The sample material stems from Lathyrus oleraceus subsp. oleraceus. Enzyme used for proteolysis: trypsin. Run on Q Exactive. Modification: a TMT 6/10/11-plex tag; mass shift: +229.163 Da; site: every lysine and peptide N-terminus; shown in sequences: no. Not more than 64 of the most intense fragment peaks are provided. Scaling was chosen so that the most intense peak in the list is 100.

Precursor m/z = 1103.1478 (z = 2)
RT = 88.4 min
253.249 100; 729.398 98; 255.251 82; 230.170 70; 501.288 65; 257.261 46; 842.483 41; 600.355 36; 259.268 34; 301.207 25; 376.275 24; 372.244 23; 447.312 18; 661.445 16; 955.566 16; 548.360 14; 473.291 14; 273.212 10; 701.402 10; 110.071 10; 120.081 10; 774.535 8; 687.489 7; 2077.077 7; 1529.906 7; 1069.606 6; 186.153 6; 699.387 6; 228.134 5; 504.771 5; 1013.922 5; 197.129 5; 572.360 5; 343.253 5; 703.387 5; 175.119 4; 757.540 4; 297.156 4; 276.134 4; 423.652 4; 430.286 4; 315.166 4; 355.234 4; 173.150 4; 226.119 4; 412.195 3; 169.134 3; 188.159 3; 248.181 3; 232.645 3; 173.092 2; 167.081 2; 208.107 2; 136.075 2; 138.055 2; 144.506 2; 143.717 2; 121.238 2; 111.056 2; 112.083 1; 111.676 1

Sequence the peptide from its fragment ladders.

The precursor ion (m/z 1103.1478, charge 2+) has a neutral mass of 2204.281 Da.

y series read C-terminus first; origin at water plus a proton (19.018):
y1 376.275: +357.257 = K(+229.16)
y2 447.312: +71.037 = A
y3 548.360: +101.048 = T
y4 661.445: +113.085 = L/I
y5 774.535: +113.090 = L/I
From the last y ion to the intact peptide (MH+): 1430.75 = a gap (residues unknown)

For the b series, read from the N-terminus and start from a proton (1.007):
b1 301.207: +300.200 = A with the terminal +229.16
b2 372.244: +71.037 = A
b3 501.288: +129.044 = E
b4 600.355: +99.067 = V
b5 729.398: +129.043 = E
b6 842.483: +113.085 = L/I
b7 955.566: +113.083 = L/I
b8 1069.606: +114.040 = N

Given the precursor mass, the b ion at 1069.606 and the y ion at 774.535 break bonds that are 362.15 apart: a gap (residues unknown)

These steps get as far as AAEVELLN(362.15 Da)LLTAK, leaving the gaps open. L is written for L/I.

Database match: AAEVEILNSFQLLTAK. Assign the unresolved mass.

362.15 = SFQ (calculated 362.159)
Whole peptide: calculated 2204.282 Da, measured 2204.281.

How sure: firm, 99%
Ion assignments: 120.081 = F immonium, 173.092 = internal-TA, 228.134 = internal-LN, 230.170 = tag ion, 273.212 = a1, 276.134 = internal-FQ, 297.156 = internal-LNS-H2O, 301.207 = b1, 315.166 = internal-LNS, 355.234 = internal-QLL, 372.244 = b2, 376.275 = y1, 430.286 = y2-NH3, 447.312 = y2, 473.291 = a3, 501.288 = b3, 548.360 = y3, 572.360 = a4, 600.355 = b4, 661.445 = y4, 701.402 = a5, 729.398 = b5, 774.535 = y5, 842.483 = b6, 955.566 = b7, 1069.606 = b8